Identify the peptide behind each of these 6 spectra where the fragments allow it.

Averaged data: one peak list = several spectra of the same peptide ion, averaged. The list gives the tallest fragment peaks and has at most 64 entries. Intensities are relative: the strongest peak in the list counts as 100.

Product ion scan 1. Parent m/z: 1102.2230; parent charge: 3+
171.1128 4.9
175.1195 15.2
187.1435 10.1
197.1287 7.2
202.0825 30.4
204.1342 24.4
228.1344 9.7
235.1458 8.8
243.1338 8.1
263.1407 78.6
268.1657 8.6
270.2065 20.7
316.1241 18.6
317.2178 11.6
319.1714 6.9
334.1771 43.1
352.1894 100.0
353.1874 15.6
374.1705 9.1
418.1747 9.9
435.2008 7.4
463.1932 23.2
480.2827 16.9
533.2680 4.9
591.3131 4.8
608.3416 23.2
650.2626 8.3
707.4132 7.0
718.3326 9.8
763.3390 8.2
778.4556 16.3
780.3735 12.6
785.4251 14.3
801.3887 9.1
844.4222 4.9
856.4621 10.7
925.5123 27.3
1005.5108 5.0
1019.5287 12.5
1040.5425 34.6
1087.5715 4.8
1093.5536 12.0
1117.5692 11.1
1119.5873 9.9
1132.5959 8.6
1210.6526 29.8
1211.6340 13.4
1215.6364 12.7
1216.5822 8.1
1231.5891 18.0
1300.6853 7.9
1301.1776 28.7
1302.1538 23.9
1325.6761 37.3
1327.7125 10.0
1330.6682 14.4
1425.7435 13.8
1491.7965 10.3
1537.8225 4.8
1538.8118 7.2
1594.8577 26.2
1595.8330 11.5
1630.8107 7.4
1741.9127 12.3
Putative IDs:
1) DLSDRLTGFLN[Deamidated]N[Deamidated]ITLGELVNN[Deamidated]QEVLDVSGR, probability 0.75
2) DLSDRLTGFLN[Deamidated]N[Deamidated]ITLGELVN[Deamidated]NQEVLDVSGR, probability 0.15
Peaks accounted for under the best match: y_1 (175.1195); y_3 (319.1714); y_5 (533.2680); b_7 (801.3887); y_8-18 (856.4621); b_9 (1005.5108); y_10 (1117.5692); b_11-18 (1215.6364); b_11-17 (1216.5822); y_11 (1231.5891); y_12 (1330.6682); y_13-18 (1425.7435); y_28(2+) (1538.8118)

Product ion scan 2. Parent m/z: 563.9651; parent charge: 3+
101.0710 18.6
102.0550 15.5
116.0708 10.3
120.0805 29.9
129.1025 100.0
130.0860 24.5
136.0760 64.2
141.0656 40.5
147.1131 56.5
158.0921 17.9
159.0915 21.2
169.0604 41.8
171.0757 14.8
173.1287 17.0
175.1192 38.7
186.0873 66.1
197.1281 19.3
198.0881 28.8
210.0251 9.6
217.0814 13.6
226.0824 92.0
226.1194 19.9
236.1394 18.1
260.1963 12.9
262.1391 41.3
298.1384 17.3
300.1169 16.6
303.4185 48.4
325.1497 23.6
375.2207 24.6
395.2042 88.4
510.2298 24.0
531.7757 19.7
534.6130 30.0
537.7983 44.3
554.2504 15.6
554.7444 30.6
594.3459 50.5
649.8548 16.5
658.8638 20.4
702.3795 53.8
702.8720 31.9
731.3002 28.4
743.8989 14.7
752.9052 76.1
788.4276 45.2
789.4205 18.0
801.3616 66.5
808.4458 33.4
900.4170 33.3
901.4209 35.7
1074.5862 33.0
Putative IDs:
1) ANTSEIGTKWQVLDK, probability 0.99
Peaks accounted for: imm. Q (101.0710); imm. E (102.0550); y_1-18 (129.1025); y_1-17 (130.0860); y_1 (147.1131); a_2 (158.0921); imm. W (159.0915); b_2-17 (169.0604); b_2 (186.0873); y_2 (262.1391); y_3 (375.2207); y_9(2+) (537.7983); y_10(2+) (594.3459); y_11-18(2+) (649.8548); y_11(2+) (658.8638); y_12(2+) (702.3795); y_12(2+) 13C (702.8720); y_13-18(2+) (743.8989); y_13(2+) (752.9052); y_6 (788.4276); y_6 13C (789.4205); y_9 (1074.5862)

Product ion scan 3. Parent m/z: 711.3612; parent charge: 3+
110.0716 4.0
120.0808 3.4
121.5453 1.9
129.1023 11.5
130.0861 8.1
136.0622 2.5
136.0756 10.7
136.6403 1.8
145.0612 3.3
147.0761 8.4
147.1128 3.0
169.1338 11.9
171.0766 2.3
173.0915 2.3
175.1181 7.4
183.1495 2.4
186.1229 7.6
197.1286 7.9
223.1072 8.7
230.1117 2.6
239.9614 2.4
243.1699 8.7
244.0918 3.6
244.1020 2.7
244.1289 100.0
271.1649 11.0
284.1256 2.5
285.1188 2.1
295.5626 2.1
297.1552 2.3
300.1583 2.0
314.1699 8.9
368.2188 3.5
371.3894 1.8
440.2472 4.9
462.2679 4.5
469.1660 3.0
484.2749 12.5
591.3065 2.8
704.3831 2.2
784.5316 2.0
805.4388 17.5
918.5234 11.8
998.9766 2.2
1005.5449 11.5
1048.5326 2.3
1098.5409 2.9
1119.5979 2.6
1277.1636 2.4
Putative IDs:
1) APDRN[Deamidated]RSGASNSLTLESSLR, probability 0.70
2) APDRNRSGASN[Deamidated]SLTLESSLR, probability 0.20
Peaks accounted for under the best match: y_1 (175.1181); b_3 (284.1256); y_4 (462.2679); y_5 (591.3065); y_6 (704.3831); y_7 (805.4388); y_8 (918.5234); y_9 (1005.5449); y_10 (1119.5979)

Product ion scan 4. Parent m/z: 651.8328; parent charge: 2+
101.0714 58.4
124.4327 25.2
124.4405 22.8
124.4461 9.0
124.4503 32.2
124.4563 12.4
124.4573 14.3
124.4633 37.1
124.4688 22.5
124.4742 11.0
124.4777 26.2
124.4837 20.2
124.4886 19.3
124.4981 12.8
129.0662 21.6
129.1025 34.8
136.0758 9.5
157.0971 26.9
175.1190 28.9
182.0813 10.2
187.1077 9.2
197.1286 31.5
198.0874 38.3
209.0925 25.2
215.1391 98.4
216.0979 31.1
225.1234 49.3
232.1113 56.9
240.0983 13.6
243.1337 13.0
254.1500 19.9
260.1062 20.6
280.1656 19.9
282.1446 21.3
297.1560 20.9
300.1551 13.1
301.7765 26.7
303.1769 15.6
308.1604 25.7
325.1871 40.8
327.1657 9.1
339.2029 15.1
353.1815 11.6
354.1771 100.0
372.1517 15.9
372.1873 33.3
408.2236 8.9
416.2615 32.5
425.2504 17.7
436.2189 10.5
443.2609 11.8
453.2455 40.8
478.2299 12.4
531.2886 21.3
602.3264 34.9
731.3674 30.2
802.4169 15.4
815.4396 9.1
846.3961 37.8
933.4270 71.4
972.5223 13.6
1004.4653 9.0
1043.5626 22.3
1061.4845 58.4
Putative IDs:
1) C[Carbamidomethyl]VAGLNTANVQR, probability 0.90
Peaks accounted for: imm. Q (101.0714); y_1 (175.1190); a_2 (232.1113); b_2 (260.1062); y_2 (303.1769); y_7 (802.4169); y_9 (972.5223); y_10 (1043.5626)

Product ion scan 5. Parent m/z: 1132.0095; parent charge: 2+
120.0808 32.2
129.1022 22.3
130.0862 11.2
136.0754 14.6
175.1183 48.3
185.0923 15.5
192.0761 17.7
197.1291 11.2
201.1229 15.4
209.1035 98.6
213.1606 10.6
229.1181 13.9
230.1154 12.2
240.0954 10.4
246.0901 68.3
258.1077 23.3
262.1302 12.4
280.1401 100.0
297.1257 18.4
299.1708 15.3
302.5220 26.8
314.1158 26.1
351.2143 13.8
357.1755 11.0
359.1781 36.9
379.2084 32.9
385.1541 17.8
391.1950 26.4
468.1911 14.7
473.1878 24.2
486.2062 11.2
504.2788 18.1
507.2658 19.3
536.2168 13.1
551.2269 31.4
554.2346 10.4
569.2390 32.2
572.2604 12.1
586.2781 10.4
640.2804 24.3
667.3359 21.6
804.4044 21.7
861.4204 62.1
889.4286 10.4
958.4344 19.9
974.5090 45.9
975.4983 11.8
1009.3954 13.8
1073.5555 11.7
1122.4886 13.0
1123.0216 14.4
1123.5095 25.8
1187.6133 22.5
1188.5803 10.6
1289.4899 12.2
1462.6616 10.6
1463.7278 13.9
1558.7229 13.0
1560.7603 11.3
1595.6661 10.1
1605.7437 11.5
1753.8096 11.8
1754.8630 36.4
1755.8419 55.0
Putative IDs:
1) C[Pyro-carbamidomethyl]GIATTAC[Carbamidomethyl]EENVIGHYITDR, probability 0.99
Peaks accounted for: imm. Y (136.0754); y_1 (175.1183); b_3 (314.1158); b_4 (385.1541); y_3 (391.1950); b_5-18 (468.1911); b_5 (486.2062); y_4 (504.2788); b_6-18 (569.2390); b_7-18 (640.2804); y_5 (667.3359); y_6 (804.4044); y_7 (861.4204); y_15(2+) (889.4286); y_8 (974.5090); y_8 13C (975.4983); y_9 (1073.5555); precursor-18(2+) (1123.0216); precursor-17(2+) (1123.5095); y_10 (1187.6133); b_12 (1289.4899); y_13 (1605.7437)

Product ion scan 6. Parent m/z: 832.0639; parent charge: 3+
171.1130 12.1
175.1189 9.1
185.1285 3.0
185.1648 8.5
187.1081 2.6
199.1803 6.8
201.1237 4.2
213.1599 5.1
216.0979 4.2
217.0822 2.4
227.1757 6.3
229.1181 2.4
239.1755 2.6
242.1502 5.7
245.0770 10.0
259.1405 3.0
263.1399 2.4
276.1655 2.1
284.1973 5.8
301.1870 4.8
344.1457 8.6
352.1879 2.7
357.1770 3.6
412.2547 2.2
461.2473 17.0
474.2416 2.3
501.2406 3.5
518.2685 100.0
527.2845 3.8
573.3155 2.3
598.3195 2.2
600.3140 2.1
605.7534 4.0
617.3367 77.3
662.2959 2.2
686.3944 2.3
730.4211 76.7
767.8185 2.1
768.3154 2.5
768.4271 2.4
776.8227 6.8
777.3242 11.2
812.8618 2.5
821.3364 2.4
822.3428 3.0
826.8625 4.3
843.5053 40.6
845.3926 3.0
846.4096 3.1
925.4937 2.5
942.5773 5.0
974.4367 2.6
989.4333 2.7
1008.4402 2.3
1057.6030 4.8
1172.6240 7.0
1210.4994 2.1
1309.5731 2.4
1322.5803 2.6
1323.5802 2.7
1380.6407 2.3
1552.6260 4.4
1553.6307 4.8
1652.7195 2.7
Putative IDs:
1) DEVISPLPVYASTFEGWDSPER, probability 0.60
2) something unlisted, probability 0.40
Peaks accounted for: y_1 (175.1189); a_2 (217.0822); b_2 (245.0770); b_3 (344.1457); y_14(2+) (822.3428)

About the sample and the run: Sample source (organism): Escherichia coli. Fragmented by HCD.